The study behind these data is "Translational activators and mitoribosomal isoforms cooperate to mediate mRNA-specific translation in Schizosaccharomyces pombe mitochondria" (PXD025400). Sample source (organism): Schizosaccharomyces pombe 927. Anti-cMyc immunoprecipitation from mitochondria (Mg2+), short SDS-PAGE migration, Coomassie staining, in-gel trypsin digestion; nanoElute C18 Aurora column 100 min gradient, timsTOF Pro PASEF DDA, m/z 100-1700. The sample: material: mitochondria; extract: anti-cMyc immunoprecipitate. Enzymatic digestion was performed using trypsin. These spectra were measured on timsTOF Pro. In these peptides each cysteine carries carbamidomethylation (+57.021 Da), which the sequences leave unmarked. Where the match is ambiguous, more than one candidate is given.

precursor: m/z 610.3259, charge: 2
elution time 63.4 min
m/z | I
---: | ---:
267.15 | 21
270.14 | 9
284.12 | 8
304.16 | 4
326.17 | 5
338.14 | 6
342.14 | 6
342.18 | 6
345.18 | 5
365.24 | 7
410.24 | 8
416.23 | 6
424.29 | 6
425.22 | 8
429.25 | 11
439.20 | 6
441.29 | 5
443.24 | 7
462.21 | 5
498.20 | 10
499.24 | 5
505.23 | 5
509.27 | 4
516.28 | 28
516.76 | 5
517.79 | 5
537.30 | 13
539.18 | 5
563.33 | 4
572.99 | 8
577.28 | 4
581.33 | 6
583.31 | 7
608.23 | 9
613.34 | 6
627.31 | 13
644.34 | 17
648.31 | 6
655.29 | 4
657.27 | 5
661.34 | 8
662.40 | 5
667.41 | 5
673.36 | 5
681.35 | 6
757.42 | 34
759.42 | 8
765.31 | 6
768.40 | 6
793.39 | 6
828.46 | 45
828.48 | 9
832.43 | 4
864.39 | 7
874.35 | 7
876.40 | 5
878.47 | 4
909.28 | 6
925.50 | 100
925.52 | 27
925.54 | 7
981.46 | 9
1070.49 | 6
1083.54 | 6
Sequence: FFPALQGPQSK
P(correct): 99%
Mods: none; Monoisotopic mass: 1218.6397 Da; Error: -2.0 ppm
Peaks accounted for:
516.28,y5
644.34,y6
757.42,y7
828.46,y8
925.50,y9
345.18,y3-NH3
627.31,y6-NH3
267.15,a2
410.24,int PALQ
429.25,int FPAL